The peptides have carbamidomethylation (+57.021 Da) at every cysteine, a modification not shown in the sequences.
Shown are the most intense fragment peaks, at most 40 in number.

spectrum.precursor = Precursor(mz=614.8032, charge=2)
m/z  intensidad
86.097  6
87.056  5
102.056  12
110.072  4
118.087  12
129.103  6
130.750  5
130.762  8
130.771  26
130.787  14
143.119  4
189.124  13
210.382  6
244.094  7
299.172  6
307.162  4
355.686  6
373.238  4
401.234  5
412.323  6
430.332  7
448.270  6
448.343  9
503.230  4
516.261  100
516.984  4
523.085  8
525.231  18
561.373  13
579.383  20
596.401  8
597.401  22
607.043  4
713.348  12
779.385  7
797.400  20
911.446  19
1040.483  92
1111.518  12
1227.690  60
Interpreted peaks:
118.09	y1 +V
189.12	y2 +A
713.35	y7
401.23	b3 +RLM
516.26	b4 +D
307.16	b5²⁺ +P
355.69	b6²⁺ +P
797.40	b7 +S
911.45	b8 +N
1040.48	b9 +E
1111.52	b10 +A
779.39	b7-H2O
373.24	a3
244.09	internal NE
525.23	internal PPSNE
86.10	imm L/I
87.06	imm N
102.06	imm E
Likeliest peptide: RLMDPPSNEAV
Conf.: 99%
Other contenders: none found
Formula: C51H85N15O18S; Monoisotopic mass: 1227.5918 Da; Error: +0.1 ppm; Bond coverage: 8 of 10; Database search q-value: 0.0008; Protein: ATP-dependent DNA/RNA helicase DHX36 (DHX36, Q9H2U1); Protein's organism: Homo sapiens

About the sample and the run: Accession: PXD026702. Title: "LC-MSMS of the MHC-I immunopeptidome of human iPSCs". The biological material was derived from Homo sapiens. Sample conditions: strain: hiPSC22; material: cells; treatment: interferon gamma; dose: 40 ng/mL; time: 72 hours; extract: MHC class I immunoprecipitation (W6/32). Data were acquired on peptides that had not been treated with a protease. Mass spectrometer used: Q Exactive HF.